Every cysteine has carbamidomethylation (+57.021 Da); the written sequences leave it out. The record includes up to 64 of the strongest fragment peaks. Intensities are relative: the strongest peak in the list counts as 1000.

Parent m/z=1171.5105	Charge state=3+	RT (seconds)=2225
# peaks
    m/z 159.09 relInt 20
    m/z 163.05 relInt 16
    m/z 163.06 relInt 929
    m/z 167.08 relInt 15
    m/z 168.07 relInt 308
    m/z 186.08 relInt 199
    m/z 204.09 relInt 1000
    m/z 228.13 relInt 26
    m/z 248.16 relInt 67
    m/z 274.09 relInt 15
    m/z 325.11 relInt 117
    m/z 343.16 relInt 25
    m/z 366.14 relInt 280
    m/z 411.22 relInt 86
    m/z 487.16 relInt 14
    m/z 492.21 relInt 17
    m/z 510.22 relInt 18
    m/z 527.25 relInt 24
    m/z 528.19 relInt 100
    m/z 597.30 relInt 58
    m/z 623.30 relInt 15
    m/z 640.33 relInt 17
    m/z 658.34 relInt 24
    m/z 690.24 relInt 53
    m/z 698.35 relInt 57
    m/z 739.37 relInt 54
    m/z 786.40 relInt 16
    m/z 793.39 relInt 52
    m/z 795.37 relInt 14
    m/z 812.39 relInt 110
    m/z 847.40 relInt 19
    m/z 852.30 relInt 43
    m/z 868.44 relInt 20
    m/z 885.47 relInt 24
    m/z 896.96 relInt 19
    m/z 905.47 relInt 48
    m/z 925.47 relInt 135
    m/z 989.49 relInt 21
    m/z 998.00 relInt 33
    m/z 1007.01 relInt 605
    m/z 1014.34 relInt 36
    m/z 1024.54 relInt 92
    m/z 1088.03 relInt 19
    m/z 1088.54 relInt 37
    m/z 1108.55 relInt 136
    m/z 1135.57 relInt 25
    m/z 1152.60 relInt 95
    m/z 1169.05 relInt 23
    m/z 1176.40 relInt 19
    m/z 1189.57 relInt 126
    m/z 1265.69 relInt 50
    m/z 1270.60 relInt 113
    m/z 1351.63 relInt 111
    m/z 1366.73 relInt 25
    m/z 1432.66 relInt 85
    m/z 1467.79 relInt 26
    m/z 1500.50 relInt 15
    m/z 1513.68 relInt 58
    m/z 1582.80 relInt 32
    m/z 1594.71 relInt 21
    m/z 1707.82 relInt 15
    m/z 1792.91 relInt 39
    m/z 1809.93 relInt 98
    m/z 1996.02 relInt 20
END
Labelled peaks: 248.16: y2 +TK | 411.22: y3 +Y | 597.30: y4 +W | 698.35: y5 +T | 812.39: y6 +N | 925.47: y7 +L | 1024.54: y8 +V | 1152.60: y9 +Q | 1265.69: y10 +L | 1366.73: y11 +T | 1467.79: y12 +T | 1582.80: y13 +D | 228.13: b2 +LN | 343.16: b3 +D | 658.34: b6 +TTL | 786.40: b7 +Q | 885.47: b8 +V | 795.37: y6-NH3 | 1135.57: y9-NH3 | 527.25: b5-H2O | 640.33: b6-H2O | 868.44: b8-NH3 | 168.07: ox HexNAc-2H2O | 186.08: ox HexNAc-H2O | 204.09: ox HexNAc | 366.14: ox HexHexNAc | 528.19: ox Hex2HexNAc | 739.37: Y2 3+ | 793.39: Y3 3+ | 847.40: Y4 3+ | 905.47: Y0 2+ | 1007.01: Y1 2+ | 1108.55: Y2 2+ | 1189.57: Y3 2+ | 1270.60: Y4 2+ | 1351.63: Y5 2+ | 1809.93: Y0 | 159.09: imm W
Sequence: LN(HexNAc2Hex8)DTTLQVLNTWYTK
Reliability: strong
Other possibilities: none in contention
PTMs: an N-glycan of composition HexNAc2Hex8 on N2
Formula: C146H234N22O76
Mass error: -0.7 ppm
Bond coverage: 12 of 14
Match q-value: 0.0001
Order not shown by the fragments: L1-N2, T14-K15

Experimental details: Protein digestion was performed with trypsin. These are HCD spectra.